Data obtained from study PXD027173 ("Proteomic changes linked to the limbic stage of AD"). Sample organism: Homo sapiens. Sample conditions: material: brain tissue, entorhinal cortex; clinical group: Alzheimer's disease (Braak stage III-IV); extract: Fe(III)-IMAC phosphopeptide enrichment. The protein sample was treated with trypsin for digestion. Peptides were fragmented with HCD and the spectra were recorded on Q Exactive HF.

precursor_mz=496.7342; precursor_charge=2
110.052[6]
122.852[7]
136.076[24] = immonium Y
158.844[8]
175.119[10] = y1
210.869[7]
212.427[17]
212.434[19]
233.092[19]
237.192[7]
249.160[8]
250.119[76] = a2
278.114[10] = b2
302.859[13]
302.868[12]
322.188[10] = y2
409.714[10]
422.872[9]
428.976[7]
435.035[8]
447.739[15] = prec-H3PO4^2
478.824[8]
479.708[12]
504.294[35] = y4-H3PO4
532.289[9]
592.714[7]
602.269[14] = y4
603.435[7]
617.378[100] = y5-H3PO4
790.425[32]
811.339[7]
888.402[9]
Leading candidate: NYLS(ph)IFR (98%)
Mods: phosphorylation on S4; Theoretical neutral mass: 991.4528 Da; Mass error: +1.0 ppm; Explained intensity: 54%; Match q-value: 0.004; Organism: Homo sapiens; Measured neutral mass: 991.454 Da; Stretches of unproven order: N1-Y2, S4-I5